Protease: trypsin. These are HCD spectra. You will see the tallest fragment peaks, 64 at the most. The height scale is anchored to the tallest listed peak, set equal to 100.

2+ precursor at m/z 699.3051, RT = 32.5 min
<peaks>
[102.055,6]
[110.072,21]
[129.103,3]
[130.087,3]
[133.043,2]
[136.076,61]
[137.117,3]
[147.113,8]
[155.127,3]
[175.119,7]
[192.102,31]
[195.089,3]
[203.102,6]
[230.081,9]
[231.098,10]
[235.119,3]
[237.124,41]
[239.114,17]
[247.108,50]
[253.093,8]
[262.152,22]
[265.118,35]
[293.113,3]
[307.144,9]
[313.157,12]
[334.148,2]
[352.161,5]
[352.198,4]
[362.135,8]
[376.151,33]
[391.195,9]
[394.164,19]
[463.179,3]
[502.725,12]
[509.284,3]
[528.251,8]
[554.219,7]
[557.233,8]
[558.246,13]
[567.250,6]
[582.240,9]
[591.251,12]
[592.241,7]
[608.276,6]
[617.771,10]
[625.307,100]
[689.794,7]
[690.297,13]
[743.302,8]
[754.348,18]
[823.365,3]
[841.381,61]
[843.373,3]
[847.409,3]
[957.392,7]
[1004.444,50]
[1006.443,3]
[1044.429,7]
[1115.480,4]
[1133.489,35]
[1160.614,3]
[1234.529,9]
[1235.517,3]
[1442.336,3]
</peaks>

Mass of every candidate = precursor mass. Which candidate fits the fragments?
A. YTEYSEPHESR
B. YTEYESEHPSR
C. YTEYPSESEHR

Option A. b and y ions matched to peaks: 16 for A, 14 for B and 13 for C.

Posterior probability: 0.99
Annotation: 175.119 = y1 | 262.152 = y2 | 391.195 = y3 | 528.251 = y4 | 625.307 = y5 | 313.157 = y5++ | 754.348 = y6 | 841.381 = y7 | 1004.444 = y8 | 502.725 = y8++ | 1133.489 = y9 | 567.250 = y9++ | 1234.529 = y10 | 617.771 = y10++ | 265.118 = b2 | 394.164 = b3 | 608.276 = y5-NH3 | 823.365 = y7-H2O | 1115.480 = y9-H2O | 558.246 = y9-H2O++ | 247.108 = b2-H2O | 376.151 = b3-H2O | 237.124 = a2 | 690.297 = precursor-H2O++ | 203.102 = int TE-CO | 231.098 = int TE | 235.119 = int PH | 293.113 = int EY | 102.055 = imm. E | 110.072 = imm. H | 136.076 = imm. Y